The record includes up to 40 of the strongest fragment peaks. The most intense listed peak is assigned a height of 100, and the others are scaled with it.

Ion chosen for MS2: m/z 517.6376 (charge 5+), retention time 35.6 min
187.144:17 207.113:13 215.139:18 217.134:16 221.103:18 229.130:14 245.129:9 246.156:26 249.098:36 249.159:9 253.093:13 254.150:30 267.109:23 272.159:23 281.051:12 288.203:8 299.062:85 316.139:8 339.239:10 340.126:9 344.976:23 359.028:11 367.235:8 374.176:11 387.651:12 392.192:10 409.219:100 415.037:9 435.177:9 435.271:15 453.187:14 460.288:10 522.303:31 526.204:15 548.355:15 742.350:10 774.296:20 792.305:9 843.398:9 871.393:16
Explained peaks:
- 217.134: internal PF-CO
- 229.130: y2-NH3
- 245.129: internal PF
- 246.156: y2
- 249.098: b2-H2O
- 253.093: internal HD
- 267.109: b2
- 340.126: internal SHD
- 387.651: b6-H2O^2+
- 392.192: y3-NH3
- 409.219: y3
- 435.177: b3-H2O
- 453.187: b3
- 522.303: y4
- 526.204: internal WSHD
- 774.296: b6-H2O
- 792.305: b6
Top hit: EHWSHDPFEAFKDSEGYIYAR (high, 90%)
Modifications: none
Elemental formula: C119H158N30O36
Calculated monoisotopic mass: 2583.1455 Da
Precursor error: +2.4 ppm
Share of listed intensity explained: 49%
Bond coverage: 6 of 20
From protein: Aminoacylase-1 (ACY1, Q03154)
Organism: Homo sapiens
Stretches of unproven order: E1-H2, S4-D6, P7-Y17, A20-R21

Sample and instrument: The sample was sourced from Homo sapiens. Urinary exosomes isolated from human urine; proteins digested, peptides fractionated for deep proteome analysis; ubiquitin-remnant (K-GG) peptides enriched by immunoprecipitation; LC-MS/MS on Q Exactive. The sample: material: urinary exosomes. Cleaved with trypsin. Peptides were fragmented with HCD.